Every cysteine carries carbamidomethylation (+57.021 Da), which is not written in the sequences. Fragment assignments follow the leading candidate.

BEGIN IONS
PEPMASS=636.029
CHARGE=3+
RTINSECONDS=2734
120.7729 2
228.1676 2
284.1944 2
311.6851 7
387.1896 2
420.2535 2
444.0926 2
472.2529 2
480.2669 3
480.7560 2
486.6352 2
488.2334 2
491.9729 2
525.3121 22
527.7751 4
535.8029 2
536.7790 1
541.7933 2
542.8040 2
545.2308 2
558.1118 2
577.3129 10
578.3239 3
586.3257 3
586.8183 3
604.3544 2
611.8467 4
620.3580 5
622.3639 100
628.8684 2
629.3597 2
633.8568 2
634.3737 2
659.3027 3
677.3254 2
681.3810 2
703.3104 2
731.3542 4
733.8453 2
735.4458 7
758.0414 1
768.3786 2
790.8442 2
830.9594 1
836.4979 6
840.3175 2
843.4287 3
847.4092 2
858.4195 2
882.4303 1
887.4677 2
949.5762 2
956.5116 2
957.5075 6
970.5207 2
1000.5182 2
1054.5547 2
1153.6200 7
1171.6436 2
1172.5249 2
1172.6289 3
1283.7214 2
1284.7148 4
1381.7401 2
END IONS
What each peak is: 228.1676 (b2); 311.6851 (y6^2+); 387.1896 (b7^2+); 525.3121 (y5); 535.8029 (b10^2+); 577.3129 (b11-H2O^2+); 586.3257 (b11^2+); 622.3639 (y6); 633.8568 (b12-H2O^2+); 659.3027 (internal PFN[Deamidated]GEL); 735.4458 (y7); 830.9594 (y16-H2O^2+); 836.4979 (y8); 949.5762 (y9); 957.5075 (b9); 1153.6200 (b11-H2O); 1171.6436 (b11); 1284.7148 (b12)
Proposed sequence: VKPFN[Deamidated]GELALTLPPGPVR [favoured, 75%]; other [outside chance, 25%]
Measured neutral mass: 1905.065 Da

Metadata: Organism(s): Mycobacterium phage Bxb1. Proteolysis was carried out with trypsin. Data were collected on timsTOF Pro 2.